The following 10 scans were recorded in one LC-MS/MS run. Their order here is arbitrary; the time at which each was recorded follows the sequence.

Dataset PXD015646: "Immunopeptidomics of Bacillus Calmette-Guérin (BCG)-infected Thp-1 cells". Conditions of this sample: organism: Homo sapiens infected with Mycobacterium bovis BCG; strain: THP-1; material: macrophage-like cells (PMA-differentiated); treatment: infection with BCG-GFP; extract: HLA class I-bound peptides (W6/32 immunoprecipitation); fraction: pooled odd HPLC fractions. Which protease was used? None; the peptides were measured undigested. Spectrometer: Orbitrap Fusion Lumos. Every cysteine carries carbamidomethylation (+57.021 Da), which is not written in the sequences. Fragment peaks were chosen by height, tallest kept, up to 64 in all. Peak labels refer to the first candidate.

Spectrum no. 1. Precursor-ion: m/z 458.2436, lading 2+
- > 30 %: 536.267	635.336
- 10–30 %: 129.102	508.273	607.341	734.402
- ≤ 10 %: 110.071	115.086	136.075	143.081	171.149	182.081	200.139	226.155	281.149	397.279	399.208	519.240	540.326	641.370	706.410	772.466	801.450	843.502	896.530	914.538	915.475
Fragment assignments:
mz,ion
182.081,y1
281.149,y2
399.208,b3
536.267,b4
635.336,b5
734.402,b6
519.240,b4-NH3
508.273,a4
607.341,a5
706.410,a6
915.475,precursor
110.071,imm. H
136.075,imm. Y
Peptide call: NRQHVVY (0.85)
Retention time: 26.5 min

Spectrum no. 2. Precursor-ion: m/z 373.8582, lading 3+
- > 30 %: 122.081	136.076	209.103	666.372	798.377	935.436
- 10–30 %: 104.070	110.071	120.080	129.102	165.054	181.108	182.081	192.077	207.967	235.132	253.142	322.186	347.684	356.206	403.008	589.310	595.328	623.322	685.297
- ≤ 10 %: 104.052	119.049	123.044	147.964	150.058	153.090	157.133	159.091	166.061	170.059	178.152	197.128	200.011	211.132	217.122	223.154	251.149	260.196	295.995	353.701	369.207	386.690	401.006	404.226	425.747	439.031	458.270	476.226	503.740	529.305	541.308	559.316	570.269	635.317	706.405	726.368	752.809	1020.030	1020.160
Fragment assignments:
mz,ion
182.081,y1
570.269,y4
685.297,y5
798.377,y6
935.436,y7
503.740,y8^2+
322.186,b3
706.405,b6
353.701,b6^2+
404.226,b7^2+
157.133,a2
104.052,imm. M
110.071,imm. H
136.076,imm. Y
Peptide call: IAHLDRTMY (0.99)
Retention time: 40.3 min

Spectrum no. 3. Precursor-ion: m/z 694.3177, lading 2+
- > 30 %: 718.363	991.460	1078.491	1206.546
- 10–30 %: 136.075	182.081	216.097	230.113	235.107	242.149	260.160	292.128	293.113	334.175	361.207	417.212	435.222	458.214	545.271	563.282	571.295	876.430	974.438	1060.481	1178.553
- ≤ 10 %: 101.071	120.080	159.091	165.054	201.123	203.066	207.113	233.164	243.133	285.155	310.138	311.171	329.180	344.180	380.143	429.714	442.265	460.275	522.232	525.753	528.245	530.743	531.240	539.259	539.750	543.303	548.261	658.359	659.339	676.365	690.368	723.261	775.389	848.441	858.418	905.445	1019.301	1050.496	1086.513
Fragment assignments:
mz,ion
182.081,y1
310.138,y2
1086.513,y9
458.214,b3
571.295,b4
718.363,b5
775.389,b6
876.430,b7
991.460,b8
1078.491,b9
539.750,b9^2+
1206.546,b10
292.128,y2-H2O
293.113,y2-NH3
380.143,y3-NH3
858.418,b7-H2O
429.714,b7-H2O^2+
974.438,b8-NH3
1060.481,b9-H2O
530.743,b9-H2O^2+
531.240,b9-NH3^2+
543.303,a4
690.368,a5
848.441,a7
1050.496,a9
1178.553,a10
203.066,internal DS
216.097,internal SQ
101.071,imm. Q
120.080,imm. F
136.075,imm. Y
159.091,imm. W
Peptide call: WDRIFGTDSQY (0.99)
Retention time: 67.6 min

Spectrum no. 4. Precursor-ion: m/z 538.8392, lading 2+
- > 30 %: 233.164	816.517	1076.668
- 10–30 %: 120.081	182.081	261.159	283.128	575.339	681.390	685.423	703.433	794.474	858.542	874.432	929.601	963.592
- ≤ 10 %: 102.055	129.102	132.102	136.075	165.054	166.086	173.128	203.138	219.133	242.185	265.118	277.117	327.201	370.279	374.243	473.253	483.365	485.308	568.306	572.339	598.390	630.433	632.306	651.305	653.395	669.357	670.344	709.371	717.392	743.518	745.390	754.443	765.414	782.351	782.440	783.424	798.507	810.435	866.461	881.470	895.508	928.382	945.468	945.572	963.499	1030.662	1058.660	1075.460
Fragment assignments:
mz,ion
132.102,y1
219.133,y2
575.339,y5
703.433,y6
816.517,y7
929.601,y8
261.159,b2
374.243,b3
630.433,b5
743.518,b6
858.542,b7
945.572,b8
685.423,y6-H2O
798.507,y7-H2O
485.308,b4-NH3
233.164,a2
1076.668,precursor
242.185,internal LK
370.279,internal LKK
483.365,internal ILKK
120.081,imm. F
Peptide call: FILKKLDSI (0.99)
Likely interfering peptide: LPKNDLITY [z=2] - y1 182.081, y2 283.128, b5 568.306, b6 681.390, b7 794.474, y7 866.461
Retention time: 57.0 min

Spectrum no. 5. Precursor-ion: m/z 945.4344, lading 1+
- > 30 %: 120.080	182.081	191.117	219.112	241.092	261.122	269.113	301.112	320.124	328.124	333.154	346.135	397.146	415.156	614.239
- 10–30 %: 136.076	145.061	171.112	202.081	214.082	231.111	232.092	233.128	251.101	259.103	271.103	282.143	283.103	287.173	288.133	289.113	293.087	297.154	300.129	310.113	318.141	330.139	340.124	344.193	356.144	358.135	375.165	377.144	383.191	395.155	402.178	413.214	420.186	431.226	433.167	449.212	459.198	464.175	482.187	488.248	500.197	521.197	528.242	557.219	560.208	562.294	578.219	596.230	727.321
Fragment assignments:
mz,ion
182.081,y1
269.113,y2
356.144,y3
500.197,y5
557.219,y6
614.239,y7
727.321,y8
219.112,b2
251.101,y2-H2O
395.155,y4-H2O
482.187,y5-H2O
596.230,y7-H2O
191.117,a2
202.081,internal GGS
214.082,internal SGS-H2O
232.092,internal SGS
259.103,internal GGSG
289.113,internal GSGS
120.080,imm. F
136.076,imm. Y
Peptide call: FAIGGSGSSY (0.99)
Retention time: 61.5 min

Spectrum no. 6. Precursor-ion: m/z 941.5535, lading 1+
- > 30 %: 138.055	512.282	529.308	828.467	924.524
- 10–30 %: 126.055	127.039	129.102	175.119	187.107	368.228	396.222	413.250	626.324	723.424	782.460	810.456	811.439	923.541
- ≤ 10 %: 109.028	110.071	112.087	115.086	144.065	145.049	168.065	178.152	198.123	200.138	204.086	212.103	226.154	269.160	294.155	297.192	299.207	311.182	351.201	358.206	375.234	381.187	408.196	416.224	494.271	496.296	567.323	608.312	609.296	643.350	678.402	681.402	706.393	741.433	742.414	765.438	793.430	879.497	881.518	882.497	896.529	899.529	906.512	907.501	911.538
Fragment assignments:
mz,ion
375.234,y3
529.308,y5
643.350,y6
742.414,y7
200.138,b2
299.207,b3
413.250,b4
567.323,b6
723.424,b7
810.456,b8
512.282,y5-NH3
626.324,y6-NH3
396.222,b4-NH3
706.393,b7-NH3
793.430,b8-NH3
782.460,a8
923.541,precursor-H2O
924.524,precursor-NH3
212.103,internal NP
311.182,internal PGR
112.087,imm. R-NH3
Peptide call: KAVNPGRSL (0.99)
Retention time: 26.9 min

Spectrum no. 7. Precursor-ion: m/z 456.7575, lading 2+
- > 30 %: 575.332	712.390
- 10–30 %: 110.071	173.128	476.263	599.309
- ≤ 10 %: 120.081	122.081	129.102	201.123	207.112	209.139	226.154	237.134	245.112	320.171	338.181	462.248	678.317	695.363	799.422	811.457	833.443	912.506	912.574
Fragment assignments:
mz,ion
476.263,y4
575.332,y5
712.390,y6
811.457,y7
201.123,b2
338.181,b3
695.363,y6-NH3
320.171,b3-H2O
173.128,a2
912.506,precursor
209.139,internal VH-CO
237.134,internal VH
110.071,imm. H
Peptide call: TVHVGRML (0.99)
Retention time: 36.5 min

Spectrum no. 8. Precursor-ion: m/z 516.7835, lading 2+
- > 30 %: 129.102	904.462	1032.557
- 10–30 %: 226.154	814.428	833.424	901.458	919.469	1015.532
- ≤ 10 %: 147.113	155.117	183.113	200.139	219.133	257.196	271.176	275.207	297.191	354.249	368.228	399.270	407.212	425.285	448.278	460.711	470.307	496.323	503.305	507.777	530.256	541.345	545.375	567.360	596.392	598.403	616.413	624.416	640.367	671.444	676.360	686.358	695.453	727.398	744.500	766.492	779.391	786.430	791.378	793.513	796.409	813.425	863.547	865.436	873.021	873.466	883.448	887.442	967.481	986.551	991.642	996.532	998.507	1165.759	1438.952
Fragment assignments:
mz,ion
219.133,y2
530.256,y5
686.358,y6
833.424,y7
904.462,y8
200.139,b2
503.305,b4
640.367,b5
727.398,b6
814.428,b7
901.458,b8
887.442,y8-NH3
183.113,b2-NH3
883.448,b8-H2O
786.430,a7
873.466,a8
507.777,precursor-H2O^2+
1032.557,precursor
Peptide call: KAFRHSSSL (0.99)
Retention time: 24.2 min

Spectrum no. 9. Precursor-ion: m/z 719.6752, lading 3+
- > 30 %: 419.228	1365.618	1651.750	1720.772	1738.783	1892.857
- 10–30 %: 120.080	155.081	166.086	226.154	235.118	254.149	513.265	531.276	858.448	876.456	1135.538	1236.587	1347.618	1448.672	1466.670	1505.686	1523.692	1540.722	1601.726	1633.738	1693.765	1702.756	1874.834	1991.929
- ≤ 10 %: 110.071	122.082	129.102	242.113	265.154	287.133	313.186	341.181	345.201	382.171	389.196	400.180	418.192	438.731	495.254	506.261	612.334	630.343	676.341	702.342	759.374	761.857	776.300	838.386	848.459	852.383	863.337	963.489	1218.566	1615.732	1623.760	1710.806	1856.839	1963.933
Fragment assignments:
mz,ion
166.086,y1
265.154,y2
419.228,y4
506.261,y5
235.118,b2
676.341,b6
389.196,b7^2+
876.456,b8
438.731,b8^2+
963.489,b9
1135.538,b11
1236.587,b12
1365.618,b13
1466.670,b14
1523.692,b15
1651.750,b16
1738.783,b17
1892.857,b19
1991.929,b20
345.201,b3-H2O
759.374,b7-H2O
858.448,b8-H2O
1218.566,b12-H2O
1347.618,b13-H2O
1448.672,b14-H2O
1505.686,b15-H2O
1633.738,b16-H2O
1720.772,b17-H2O
1874.834,b19-H2O
848.459,a8
1623.760,a16
1963.933,a20
155.081,internal PG
226.154,internal PK
242.113,internal SPG
254.149,internal PGV
287.133,internal TGQ
341.181,internal KPD
110.071,imm. H
120.080,imm. F
Peptide call: HPKPDTTVSGDTETGQSPGVF (0.99)
Retention time: 46.0 min

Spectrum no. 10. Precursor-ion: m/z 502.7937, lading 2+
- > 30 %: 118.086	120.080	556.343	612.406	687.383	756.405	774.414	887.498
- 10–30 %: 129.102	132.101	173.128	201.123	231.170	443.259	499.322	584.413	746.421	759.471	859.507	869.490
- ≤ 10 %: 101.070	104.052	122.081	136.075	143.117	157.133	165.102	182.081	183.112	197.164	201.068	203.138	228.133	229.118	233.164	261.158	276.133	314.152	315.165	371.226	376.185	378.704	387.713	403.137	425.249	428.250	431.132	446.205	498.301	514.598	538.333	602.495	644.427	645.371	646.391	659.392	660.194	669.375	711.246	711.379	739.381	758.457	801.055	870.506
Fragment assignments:
mz,ion
118.086,y1
231.170,y2
443.259,b4
556.343,b5
687.383,b6
774.414,b7
387.713,b7^2+
887.498,b8
425.249,b4-H2O
538.333,b5-H2O
669.375,b6-H2O
756.405,b7-H2O
378.704,b7-H2O^2+
869.490,b8-H2O
659.392,a6
746.421,a7
859.507,a8
173.128,internal SL-CO
183.112,internal SL-H2O
201.123,internal SL
228.133,internal LN
315.165,internal LNS
428.250,internal LNSL
446.205,internal NSLM
104.052,imm. M
Peptide call: KLNSLMSLV (0.99)
Retention time: 72.7 min